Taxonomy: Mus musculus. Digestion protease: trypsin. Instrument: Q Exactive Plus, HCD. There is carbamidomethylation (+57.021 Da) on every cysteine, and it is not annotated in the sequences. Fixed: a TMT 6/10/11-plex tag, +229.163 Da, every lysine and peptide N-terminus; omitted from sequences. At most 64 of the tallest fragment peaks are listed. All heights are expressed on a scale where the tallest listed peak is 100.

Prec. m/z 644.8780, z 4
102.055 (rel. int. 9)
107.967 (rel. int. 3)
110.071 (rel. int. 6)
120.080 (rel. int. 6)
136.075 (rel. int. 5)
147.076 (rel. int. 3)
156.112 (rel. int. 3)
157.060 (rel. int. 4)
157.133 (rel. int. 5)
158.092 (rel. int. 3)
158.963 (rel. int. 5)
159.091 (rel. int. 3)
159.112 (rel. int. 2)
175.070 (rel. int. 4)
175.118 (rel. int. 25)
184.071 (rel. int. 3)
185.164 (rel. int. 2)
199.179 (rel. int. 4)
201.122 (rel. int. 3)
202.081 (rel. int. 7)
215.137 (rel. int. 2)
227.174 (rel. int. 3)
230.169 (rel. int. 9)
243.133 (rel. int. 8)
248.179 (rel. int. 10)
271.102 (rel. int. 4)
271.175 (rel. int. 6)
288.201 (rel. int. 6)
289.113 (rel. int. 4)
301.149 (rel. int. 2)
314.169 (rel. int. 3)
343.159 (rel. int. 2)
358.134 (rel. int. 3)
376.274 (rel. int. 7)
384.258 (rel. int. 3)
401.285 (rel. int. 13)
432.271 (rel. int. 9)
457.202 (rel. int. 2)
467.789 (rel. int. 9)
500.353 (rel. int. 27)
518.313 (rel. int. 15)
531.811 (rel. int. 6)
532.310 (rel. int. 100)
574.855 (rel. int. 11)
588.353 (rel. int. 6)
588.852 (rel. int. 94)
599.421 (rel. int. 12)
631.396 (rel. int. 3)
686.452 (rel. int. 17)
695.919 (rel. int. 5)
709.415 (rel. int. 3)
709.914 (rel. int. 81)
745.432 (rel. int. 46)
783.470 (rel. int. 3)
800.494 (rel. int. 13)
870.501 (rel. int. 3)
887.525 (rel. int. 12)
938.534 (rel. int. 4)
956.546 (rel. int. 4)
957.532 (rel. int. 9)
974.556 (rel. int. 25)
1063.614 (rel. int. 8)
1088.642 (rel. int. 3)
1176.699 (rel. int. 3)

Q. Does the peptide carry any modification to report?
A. Modifications to report: none.

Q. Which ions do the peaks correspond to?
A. 532.310 [b5++] | 588.852 [b6++] | 709.914 [b8++] | 745.432 [b9++] | 500.353 [y4] | 974.556 [y9] | 175.118 [y1] | 686.452 [y6] | 800.494 [y7] | 401.285 [y3] | 599.421 [y5] | 887.525 [y8] | 230.169 [cleaved tag] | 102.055 [imm(E)] | 957.532 [y9-NH3] | 432.271 [b3++] | 467.789 [b4++] | 1063.614 [b5] | 243.133 [internal EI] | 202.081 [internal SN] | 271.175 [y2-NH3] | 288.201 [y2] | 120.080 [imm(F)] | 289.113 [internal SSN] | 199.179 [internal IL-CO] | 157.060 [internal SS-H2O] | 956.546 [y9-H2O] | 175.070 [internal SS] | 271.102 [internal SSN-H2O] | 147.076 [internal SS-CO] | 158.092 [y1-NH3] | 201.122 [internal IS] | 1176.699 [b6] | 384.258 [y3-NH3] | 870.501 [y8-NH3] | 314.169 [internal AEI] | 783.470 [y7-NH3] | 184.071 [internal SN-H2O] | 227.174 [internal IL] | 301.149 [internal NSV] | 215.137 [internal EI-CO]

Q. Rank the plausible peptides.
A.
1. KFEAEILEAISSNSVVIIR	99%